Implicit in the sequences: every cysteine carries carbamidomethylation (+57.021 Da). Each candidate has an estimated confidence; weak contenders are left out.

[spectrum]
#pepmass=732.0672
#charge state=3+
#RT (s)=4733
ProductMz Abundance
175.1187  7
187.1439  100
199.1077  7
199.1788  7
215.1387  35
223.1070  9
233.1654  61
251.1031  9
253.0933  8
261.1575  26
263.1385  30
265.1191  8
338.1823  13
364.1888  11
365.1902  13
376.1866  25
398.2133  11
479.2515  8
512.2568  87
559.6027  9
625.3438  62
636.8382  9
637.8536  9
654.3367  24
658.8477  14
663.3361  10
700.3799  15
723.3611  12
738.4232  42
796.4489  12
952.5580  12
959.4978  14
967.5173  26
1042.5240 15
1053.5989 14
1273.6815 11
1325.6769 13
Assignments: 398.21 y3 +HNK, 512.26 y5 +GG, 625.34 y6 +L, 738.42 y7 +I, 952.56 y9 +TL, 1053.60 y10 +T, 261.16 b2 +FL, 376.19 b3 +D, 1042.52 b9, 967.52 b18++, 1325.68 b12-H2O, 663.34 b12-H2O++, 233.17 a2, 187.14 TL-CO internal, 215.14 TL internal, 253.09 HD internal, 338.18 SLH internal, 365.19 LGGH internal
First choice: FLDLSLHDTVTTLILGGHNK, firm
Elemental formula: C99H160N26O30
Error: +0.2 ppm
Cleavages seen: 10 of 19
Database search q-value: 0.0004

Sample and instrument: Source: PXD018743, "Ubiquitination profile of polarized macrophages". The biological material was derived from Mus musculus. Sample conditions: material: macrophages; treatment: vehicle (PBS); extract: K-ε-GG ubiquitin remnant peptide enrichment. The peptides come from proteins digested with trypsin. Instrument: Q Exactive (fragmentation by HCD).